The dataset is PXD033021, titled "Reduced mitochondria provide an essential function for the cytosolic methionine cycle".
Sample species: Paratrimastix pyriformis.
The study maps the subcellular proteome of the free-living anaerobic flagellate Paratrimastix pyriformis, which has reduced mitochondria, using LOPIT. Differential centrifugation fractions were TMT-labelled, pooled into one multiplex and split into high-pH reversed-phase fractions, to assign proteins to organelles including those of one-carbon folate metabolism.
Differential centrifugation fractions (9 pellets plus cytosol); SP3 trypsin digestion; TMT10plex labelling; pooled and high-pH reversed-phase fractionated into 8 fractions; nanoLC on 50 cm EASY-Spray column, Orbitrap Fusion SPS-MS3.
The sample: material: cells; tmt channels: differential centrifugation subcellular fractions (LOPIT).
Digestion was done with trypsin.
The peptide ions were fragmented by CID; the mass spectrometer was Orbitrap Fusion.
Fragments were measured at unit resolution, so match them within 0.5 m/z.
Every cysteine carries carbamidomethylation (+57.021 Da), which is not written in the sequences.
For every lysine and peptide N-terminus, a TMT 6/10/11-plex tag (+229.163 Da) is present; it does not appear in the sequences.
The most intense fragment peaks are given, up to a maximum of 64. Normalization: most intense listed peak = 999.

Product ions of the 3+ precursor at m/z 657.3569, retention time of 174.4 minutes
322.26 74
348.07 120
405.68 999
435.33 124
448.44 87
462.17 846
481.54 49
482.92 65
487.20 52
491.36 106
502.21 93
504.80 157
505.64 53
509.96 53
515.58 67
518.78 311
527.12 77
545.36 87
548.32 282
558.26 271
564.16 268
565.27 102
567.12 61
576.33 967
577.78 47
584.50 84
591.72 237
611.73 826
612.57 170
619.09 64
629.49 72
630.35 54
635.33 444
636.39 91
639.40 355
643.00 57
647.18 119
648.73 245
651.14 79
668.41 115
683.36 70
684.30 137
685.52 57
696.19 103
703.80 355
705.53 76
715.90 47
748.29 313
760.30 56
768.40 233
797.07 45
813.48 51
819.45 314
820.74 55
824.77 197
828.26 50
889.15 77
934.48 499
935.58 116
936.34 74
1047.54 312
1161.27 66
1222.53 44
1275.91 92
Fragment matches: 322.26 y2, 435.33 y3, 564.16 y4, 635.33 y5, 748.29 y6, 819.45 y7, 934.48 y8, 1047.54 y9, 813.48 y15 2+, 487.20 b3, 558.26 b4, 348.07 b5 2+, 405.68 b6 2+, 462.17 b7 2+, 518.78 b8 2+, 576.33 b9 2+, 1222.53 b10, 611.73 b10 2+, 668.41 b11 2+, 703.80 b12 2+, 768.40 b13 2+, 824.77 b14 2+, 629.49 y11-H2O 2+, 565.27 y4 M+1, 636.39 y5 M+1, 935.58 y8 M+1
Ranked matches:
- DAAAHDLIDALAELFR, 99%
Mods: only the fixed ones; Mass error: +0.9 ppm; Bond coverage: 13 of 15; Protein: Protein kinase domain-containing protein (PAPYR_4638, A0ABQ8UJF3); Position in protein: 564-579; Taxon: Paratrimastix pyriformis; Measured neutral mass: 1969.049 Da